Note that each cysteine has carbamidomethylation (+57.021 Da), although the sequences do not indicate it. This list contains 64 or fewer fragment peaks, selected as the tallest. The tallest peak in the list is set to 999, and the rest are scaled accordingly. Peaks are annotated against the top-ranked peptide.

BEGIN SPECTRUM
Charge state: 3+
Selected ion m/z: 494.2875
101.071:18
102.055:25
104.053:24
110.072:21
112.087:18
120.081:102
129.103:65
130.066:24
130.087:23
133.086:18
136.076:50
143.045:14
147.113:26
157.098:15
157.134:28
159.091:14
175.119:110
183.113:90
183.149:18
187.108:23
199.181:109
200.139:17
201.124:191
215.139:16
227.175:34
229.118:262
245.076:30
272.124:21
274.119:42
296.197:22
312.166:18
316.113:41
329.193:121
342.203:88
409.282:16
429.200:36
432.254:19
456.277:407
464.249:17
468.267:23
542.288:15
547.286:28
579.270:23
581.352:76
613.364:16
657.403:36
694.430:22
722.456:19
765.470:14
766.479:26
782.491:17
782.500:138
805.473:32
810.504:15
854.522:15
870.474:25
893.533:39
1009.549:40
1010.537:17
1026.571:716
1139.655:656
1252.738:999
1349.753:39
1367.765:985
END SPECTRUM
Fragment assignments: 175.119 -> y1 +R, 329.193 -> y3 +PG, 782.500 -> y7, 456.277 -> y8(2+) +E, 1026.571 -> y9 +D, 1139.655 -> y10 +I, 1252.738 -> y11 +L, 1367.765 -> y12 +D, 229.118 -> b2 +ID, 342.203 -> b3 +L, 312.166 -> y3-17, 468.267 -> y4-17, 581.352 -> y5-17, 694.430 -> y6-17, 765.470 -> y7-17, 893.533 -> y8-18, 1009.549 -> y9-17, 1349.753 -> y12-18, 201.124 -> a2, 199.181 -> LI-28 internal, 227.175 -> LI internal, 245.076 -> DE internal, 316.113 -> DEA internal, 429.200 -> IDEA internal, 102.055 -> E immonium, 112.087 -> R-17 immonium
Top hit: IDLIDEAILRPGR [firm]
PTMs: none | Elemental formula: C65H113N19O20 | Calculated monoisotopic mass: 1479.8409 Da | Mass error: -0.2 ppm | Intensity explained: 84% | Backbone bonds with an ion: 8 of 12 | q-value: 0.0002 | Residues the ladder does not order: A7-R10, P11-G12

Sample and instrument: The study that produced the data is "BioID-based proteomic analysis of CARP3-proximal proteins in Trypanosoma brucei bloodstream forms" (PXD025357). Sample source (organism): Trypanosoma brucei. Sample conditions: material: cells; time: bloodstream form. The enzyme used for digestion was trypsin. Note that the instrument was Q Exactive. The software merged each recognised isotope cluster into one peak at charge 1.